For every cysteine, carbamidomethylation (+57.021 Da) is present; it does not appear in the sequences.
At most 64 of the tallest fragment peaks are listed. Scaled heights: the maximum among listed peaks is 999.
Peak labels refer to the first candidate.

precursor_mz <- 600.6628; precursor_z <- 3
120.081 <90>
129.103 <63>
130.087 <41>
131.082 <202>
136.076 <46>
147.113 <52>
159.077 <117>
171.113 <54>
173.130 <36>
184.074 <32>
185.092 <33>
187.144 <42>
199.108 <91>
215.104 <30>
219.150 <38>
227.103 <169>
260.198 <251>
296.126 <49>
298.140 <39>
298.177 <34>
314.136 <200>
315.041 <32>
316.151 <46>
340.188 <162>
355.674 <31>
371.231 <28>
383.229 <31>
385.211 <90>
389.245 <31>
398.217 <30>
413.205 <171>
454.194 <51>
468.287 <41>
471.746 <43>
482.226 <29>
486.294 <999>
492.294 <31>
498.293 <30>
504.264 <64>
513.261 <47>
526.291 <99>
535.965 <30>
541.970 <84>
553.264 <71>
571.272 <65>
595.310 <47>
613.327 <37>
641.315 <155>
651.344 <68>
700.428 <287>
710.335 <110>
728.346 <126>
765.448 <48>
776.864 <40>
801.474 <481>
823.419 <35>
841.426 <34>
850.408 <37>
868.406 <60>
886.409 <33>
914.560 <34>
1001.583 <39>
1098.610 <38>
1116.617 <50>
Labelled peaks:
129.103 → y1-18
130.087 → y1-17
131.082 → a2
147.113 → y1
159.077 → b2
171.113 → int PT-28
199.108 → int PT
215.104 → int DV
227.103 → int PE
260.198 → y2
296.126 → int PTD-18
298.140 → int TDV-18
314.136 → int PTD
316.151 → int TDV
340.188 → int IPE
371.231 → y3-18
389.245 → y3
413.205 → int PTDV
454.194 → b5-18
468.287 → y4-18
486.294 → y4
492.294 → y9-18^2+
526.291 → int PTDVL
553.264 → b6-18
571.272 → b6
641.315 → int PTDVLD
700.428 → y6
801.474 → y7
868.406 → b9-18
886.409 → b9
914.560 → y8
1001.583 → y9
1098.610 → y10-18
1116.617 → y10
Possible identities:
- SAPTDVLDSLTTIPELK, 0.99
Modified residues: none | Elemental formula: C79H134N18O29 | Theoretical neutral mass: 1798.9564 Da | Error: +5.6 ppm | Intensity explained: 75% | Bonds covered: 11 of 16 | Species: Homo sapiens

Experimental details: Origin (species): Homo sapiens. For these spectra the fragmentation method was HCD.